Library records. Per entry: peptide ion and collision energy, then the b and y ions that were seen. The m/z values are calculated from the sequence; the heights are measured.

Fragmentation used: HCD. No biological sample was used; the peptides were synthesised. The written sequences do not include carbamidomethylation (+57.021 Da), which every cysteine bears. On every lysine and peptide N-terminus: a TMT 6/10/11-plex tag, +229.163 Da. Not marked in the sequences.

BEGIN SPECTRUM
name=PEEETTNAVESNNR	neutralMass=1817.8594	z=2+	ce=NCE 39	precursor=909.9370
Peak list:
- 175.119; 0.562 (y1)
- 289.162; 0.219 (y2)
- 403.205; 0.125 (y3)
- 456.266; 0.656 (b2)
- 490.237; 1.000 (y4)
- 585.308; 0.500 (b3)
- 619.279; 0.188 (y5)
- 714.351; 0.438 (b4)
- 718.348; 0.125 (y6)
- 789.385; 0.188 (y7)
- 815.398; 0.250 (b5)
- 903.428; 0.125 (y8)
- 916.446; 0.156 (b6)
- 1004.476; 0.156 (y9)
- 1030.489; 0.312 (b7)
- 1101.526; 0.438 (b8)
- 1105.523; 0.281 (y10)
- 1200.595; 0.188 (b9)
- 1234.566; 0.188 (y11)
- 1329.637; 0.125 (b10)
- 1363.608; 0.156 (y12)
- 1492.651; 0.062 (y13)
END SPECTRUM

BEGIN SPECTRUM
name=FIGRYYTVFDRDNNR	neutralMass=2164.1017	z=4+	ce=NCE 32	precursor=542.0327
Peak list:
- 175.119; 0.250 (y1)
- 337.670; 1.000 (y5^2)
- 352.226; 0.400 (b4^2)
- 377.239; 0.100 (b1)
- 403.205; 0.300 (y3)
- 468.718; 0.150 (y7^2)
- 490.323; 0.100 (b2)
- 515.290; 0.150 (b6^2)
- 518.252; 0.350 (y8^2)
- 547.344; 0.100 (b3)
- 549.966; 0.150 (b11^3)
- 559.269; 0.050 (y13^3)
- 565.813; 0.400 (b7^2)
- 568.776; 0.550 (y9^2)
- 588.309; 0.400 (b12^3)
- 596.964; 0.100 (y14^3)
- 615.348; 0.500 (b8^2)
- 650.307; 0.350 (y10^2)
- 664.337; 0.300 (b14^3)
- 688.882; 0.050 (b9^2)
- 731.839; 0.350 (y11^2)
- 746.395; 0.400 (b10^2)
END SPECTRUM

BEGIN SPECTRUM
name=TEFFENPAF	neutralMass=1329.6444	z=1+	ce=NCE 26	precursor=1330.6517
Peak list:
- 331.218; 0.020 (b1)
- 334.176; 0.020 (y3)
- 448.219; 0.010 (y4)
- 460.260; 0.080 (b2)
- 607.329; 0.120 (b3)
- 754.397; 0.180 (b4)
- 871.398; 0.010 (y7)
- 883.440; 0.450 (b5)
- 997.483; 1.000 (b6)
- 1094.536; 0.080 (b7)
- 1165.573; 0.260 (b8)
END SPECTRUM